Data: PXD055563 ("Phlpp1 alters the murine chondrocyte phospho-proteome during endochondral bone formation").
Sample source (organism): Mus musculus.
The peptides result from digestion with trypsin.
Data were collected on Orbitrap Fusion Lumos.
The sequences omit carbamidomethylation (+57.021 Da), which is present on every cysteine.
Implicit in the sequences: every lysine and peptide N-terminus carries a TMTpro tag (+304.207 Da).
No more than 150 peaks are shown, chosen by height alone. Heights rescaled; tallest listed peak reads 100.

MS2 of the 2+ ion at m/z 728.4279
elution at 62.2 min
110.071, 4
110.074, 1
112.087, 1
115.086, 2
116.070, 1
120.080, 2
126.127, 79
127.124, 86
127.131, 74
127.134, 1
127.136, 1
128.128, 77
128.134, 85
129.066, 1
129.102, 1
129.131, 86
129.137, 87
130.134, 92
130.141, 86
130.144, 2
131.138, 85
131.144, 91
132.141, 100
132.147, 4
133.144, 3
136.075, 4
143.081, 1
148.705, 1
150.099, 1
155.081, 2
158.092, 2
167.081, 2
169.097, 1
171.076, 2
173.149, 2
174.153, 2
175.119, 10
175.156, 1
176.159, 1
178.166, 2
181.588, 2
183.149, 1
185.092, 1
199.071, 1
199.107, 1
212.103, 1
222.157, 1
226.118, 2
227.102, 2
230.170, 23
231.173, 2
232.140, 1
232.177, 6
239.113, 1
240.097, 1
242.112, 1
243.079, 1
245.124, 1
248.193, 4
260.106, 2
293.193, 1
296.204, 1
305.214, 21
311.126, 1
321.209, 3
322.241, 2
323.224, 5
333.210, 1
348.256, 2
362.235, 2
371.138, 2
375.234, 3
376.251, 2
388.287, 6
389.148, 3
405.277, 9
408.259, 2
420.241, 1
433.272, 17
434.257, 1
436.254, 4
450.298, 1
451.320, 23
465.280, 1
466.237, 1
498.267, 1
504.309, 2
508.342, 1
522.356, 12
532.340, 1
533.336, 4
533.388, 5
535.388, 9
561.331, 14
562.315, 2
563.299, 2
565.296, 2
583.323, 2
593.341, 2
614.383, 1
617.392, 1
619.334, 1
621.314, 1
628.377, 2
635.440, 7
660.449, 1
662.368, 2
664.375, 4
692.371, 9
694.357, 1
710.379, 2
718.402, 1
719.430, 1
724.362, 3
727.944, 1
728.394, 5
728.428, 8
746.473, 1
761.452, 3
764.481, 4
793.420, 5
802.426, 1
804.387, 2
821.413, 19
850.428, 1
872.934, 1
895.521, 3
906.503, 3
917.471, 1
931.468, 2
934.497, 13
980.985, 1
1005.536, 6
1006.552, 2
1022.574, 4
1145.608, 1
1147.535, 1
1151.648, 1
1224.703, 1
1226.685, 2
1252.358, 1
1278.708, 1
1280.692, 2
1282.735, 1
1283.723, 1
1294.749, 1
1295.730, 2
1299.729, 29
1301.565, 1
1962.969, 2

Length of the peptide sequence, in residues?
It contains 7 residues.

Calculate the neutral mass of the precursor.
Neutral mass = 2 × (m/z − 1.00728) = 1454.841 Da.

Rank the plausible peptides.
1) QQMELAK, probability 99%

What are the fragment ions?
451.320	y1
522.356	y2
635.440	y3
764.481	y4
895.521	y5
433.272	b1
561.331	b2
692.371	b3
821.413	b4
934.497	b5
1005.536	b6
746.473	y4-H2O
804.387	b4-NH3
917.471	b5-NH3
405.277	a1
533.336	a2
664.375	a3
793.420	a4
906.503	a5
728.428	precursor++
371.138	int(QME-H2O)
389.148	int(QME)
305.214	intact tag
126.127	tag reporter
127.124	tag reporter
127.131	tag reporter
127.134	tag reporter
127.136	tag reporter
128.128	tag reporter
128.134	tag reporter
129.131	tag reporter
129.137	tag reporter
130.134	tag reporter
130.141	tag reporter
130.144	tag reporter
131.138	tag reporter
131.144	tag reporter
132.141	tag reporter
132.147	tag reporter
133.144	tag reporter